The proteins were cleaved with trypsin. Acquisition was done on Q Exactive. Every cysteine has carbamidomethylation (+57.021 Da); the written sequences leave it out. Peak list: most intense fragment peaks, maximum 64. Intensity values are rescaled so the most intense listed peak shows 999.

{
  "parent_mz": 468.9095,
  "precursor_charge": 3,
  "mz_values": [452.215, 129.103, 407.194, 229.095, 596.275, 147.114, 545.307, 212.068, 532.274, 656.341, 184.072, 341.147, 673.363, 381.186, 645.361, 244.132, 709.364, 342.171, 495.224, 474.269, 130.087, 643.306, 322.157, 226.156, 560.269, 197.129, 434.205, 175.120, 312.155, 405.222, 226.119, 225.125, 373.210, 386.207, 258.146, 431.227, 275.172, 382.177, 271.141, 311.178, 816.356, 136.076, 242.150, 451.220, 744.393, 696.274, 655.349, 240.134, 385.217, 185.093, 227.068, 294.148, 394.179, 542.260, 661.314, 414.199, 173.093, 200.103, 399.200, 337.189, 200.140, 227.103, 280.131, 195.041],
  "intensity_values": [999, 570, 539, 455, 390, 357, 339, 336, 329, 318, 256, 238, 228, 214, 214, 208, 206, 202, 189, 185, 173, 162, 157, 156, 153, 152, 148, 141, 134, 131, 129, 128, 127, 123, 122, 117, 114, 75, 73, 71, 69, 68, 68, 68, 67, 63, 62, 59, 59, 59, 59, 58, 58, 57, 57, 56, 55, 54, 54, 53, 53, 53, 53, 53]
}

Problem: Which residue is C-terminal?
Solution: K = lysine.

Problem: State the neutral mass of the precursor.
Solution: 1403.707 Da, found by subtracting 1.00728 from the m/z and multiplying the difference by 3.

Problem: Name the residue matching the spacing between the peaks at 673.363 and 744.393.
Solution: The peaks are 71.030 apart, matching alanine (A) with residue mass 71.037.

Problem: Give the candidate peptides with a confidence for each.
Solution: DKTSQTAQAAQQK - firm, 99%

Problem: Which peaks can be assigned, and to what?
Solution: 129.103 = y1-H2O, 147.114 = y1, 545.307 = y5, 532.274 = a5, 656.341 = y6-NH3, 673.363 = y6, 244.132 = b2, 474.269 = y4, 130.087 = y1-NH3, 643.306 = b6-H2O, 322.157 = b6-H2O++, 560.269 = b5, 226.119 = b2-H2O, 386.207 = y3-NH3, 258.146 = y2-NH3, 275.172 = y2, 271.141 = internal AQA, 744.393 = y7, 542.260 = b5-H2O, 661.314 = b6, 414.199 = b4-H2O, 173.093 = b3++, 399.200 = internal QAAQ, 337.189 = y6++, 227.103 = b2-NH3